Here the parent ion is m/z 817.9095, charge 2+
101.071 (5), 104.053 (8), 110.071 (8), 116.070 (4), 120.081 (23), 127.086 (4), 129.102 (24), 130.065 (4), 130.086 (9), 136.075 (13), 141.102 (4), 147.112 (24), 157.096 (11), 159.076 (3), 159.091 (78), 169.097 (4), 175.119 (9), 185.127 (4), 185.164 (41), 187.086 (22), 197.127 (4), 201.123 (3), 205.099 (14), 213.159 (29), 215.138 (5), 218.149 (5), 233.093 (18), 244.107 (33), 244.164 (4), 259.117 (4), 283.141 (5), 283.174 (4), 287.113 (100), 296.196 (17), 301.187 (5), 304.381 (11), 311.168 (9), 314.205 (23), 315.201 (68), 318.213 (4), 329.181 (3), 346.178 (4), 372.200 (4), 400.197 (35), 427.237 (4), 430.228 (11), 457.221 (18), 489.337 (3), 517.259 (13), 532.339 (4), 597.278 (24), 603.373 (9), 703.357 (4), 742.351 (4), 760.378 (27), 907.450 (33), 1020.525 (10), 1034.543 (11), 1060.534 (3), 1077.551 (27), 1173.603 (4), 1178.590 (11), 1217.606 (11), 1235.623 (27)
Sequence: [Carbamyl]-GWLGTGIFGSVSDPAK
Estimated probability: 0.90
Not ruled out: none in contention
Molecular formula: C74H111N19O23
Monoisotopic mass: 1633.8100 Da
Precursor error: -3.4 ppm
Share of listed intensity explained: 63%
Cleavages seen: 13 of 15
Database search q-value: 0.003
Protein: Uncharacterized protein (PCOR1329_LOCUS16203, A0ABN9R5W7)
Precursor neutral mass: 1633.804 Da
Order not shown by the fragments: G1-W2, S10-V11
Peaks accounted for: 120.081 is immonium F; 129.102 is y1-H2O; 130.086 is y1-NH3; 141.102 is internal-PA-CO; 147.112 is y1; 159.076 is internal-GT; 159.091 is immonium W; 169.097 is internal-PA; 201.123 is y2-NH3; 218.149 is y2; 259.117 is a2; 287.113 is b2; 315.201 is y3; 329.181 is internal-LGTG; 372.200 is a3; 400.197 is b3; 430.228 is y4; 457.221 is b4; 517.259 is y5; 597.278 is b6-H2O; 703.357 is y7; 760.378 is y8; 907.450 is y9; 1020.525 is y10; 1060.534 is y11-NH3; 1077.551 is y11; 1178.590 is y12; 1217.606 is y13-H2O; 1235.623 is y13

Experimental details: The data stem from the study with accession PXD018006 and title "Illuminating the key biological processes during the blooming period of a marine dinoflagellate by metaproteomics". The origin of the sample is Prorocentrum donghaiense. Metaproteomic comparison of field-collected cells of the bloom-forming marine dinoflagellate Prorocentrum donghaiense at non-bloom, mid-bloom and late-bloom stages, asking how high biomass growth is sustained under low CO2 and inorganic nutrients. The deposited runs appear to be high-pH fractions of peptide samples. Sample conditions: material: cells (field phytoplankton); setting: coastal sea, dinoflagellate bloom area; extract: tryptic peptides, high-pH reversed-phase fraction. Peptides were produced with trypsin as the protease. Acquisition: HCD on Q Exactive HF.